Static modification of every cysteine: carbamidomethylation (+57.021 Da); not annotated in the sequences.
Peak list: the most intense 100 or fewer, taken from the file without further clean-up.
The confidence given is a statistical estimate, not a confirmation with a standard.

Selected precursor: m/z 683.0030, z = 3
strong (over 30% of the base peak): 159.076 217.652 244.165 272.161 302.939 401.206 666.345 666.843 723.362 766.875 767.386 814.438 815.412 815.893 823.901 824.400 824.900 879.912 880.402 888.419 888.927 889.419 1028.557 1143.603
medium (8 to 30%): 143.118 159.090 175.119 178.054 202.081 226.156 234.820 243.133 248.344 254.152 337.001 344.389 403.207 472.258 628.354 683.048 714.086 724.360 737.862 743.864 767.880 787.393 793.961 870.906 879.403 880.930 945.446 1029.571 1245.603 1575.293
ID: TGLENSNSTDTLWRPMPK
Confidence: very high
Precursor error: +1.5 ppm | Share of listed intensity explained: 57% | Backbone bonds with an ion: 12 of 17 | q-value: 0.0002 | Source protein: MAX gene-associated protein (MGA, Q8IWI9) | Measured neutral mass: 2045.987 Da | Residues the ladder does not order: T1-G2, S8-T9, T11-L12, P15-M16, P17-K18
Annotated peaks: 159.076 -> b(2); 159.090 -> imm(W); 202.081 -> NS internal; 226.156 -> y(2)-18; 243.133 -> LE internal; 244.165 -> y(2); 254.152 -> b(3)-18; 272.161 -> b(3); 401.206 -> b(4); 472.258 -> y(4); 628.354 -> y(5); 666.345 -> y(11)(2+); 666.843 -> y(11)(2+) 13C; 723.362 -> y(12)(2+); 766.875 -> y(13)(2+); 814.438 -> y(6); 823.901 -> y(14)(2+); 824.400 -> y(14)(2+) 13C; 824.900 -> y(14)(2+) 13C2; 879.403 -> y(15)-18(2+); 879.912 -> y(15)-17(2+); 888.419 -> y(15)(2+); 888.927 -> y(15)(2+) 13C; 1028.557 -> y(8); 1143.603 -> y(9)

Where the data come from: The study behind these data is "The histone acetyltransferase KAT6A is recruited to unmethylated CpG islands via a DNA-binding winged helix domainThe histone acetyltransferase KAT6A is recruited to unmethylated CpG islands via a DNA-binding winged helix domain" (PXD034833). The sample analysed here came from Homo sapiens. The sample: strain: HEK293; material: cells; extract: FLAG immunoprecipitation. The protease here was trypsin. Instrument: Q Exactive HF, HCD.